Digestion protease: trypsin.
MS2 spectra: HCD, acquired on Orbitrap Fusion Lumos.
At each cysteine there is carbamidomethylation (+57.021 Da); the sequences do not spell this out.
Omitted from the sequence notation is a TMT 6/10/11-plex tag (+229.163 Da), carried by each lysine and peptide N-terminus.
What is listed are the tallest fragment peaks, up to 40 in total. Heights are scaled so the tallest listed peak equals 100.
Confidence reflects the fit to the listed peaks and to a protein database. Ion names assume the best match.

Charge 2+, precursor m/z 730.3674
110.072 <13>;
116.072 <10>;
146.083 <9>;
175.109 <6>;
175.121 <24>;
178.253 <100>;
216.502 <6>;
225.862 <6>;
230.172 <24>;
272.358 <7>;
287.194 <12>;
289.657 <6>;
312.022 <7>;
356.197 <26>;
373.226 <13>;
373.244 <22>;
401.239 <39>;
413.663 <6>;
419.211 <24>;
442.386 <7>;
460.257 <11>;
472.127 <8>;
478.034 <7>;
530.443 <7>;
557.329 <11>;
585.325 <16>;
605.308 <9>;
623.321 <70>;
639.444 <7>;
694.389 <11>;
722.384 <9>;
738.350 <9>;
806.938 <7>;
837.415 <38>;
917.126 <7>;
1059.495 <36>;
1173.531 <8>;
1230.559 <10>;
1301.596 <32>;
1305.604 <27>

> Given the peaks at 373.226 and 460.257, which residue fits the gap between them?
The gap is 87.031, which matches serine (S), residue mass 87.032.

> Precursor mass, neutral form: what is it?
The value is 1458.720 Da, the product of (m/z − 1.00728) and 2.

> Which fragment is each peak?
y1 +R (175.121) | y3 +PT (373.226) | y4 +S (460.257) | y5 +Y (623.321) | y6 +D (738.350) | y9 +PSH (1059.495) | y10 +N (1173.531) | b1 +G (287.194) | b2 +N (401.239) | b4 +PS (585.325) | b5 +H (722.384) | b6 +D (837.415) | b6^2+ (419.211) | y3-NH3 (356.197) | y5-H2O (605.308) | a2 (373.244) | a4 (557.329) | a5 (694.389) | imm H (110.072) | whole tag (230.172)

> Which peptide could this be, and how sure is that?
GNPSHDYSPTR - 99%

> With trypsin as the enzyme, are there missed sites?
Zero.

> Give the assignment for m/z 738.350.
m/z 738.350 is due to y6, that is, the last 6 residues (DYSPTR), charge 1+.

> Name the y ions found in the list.
y1, y3, y4, y5, y6, y9 and y10.

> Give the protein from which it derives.
Ig domain protein (Dhaf_4481, B8FWI4), residues 607 to 617.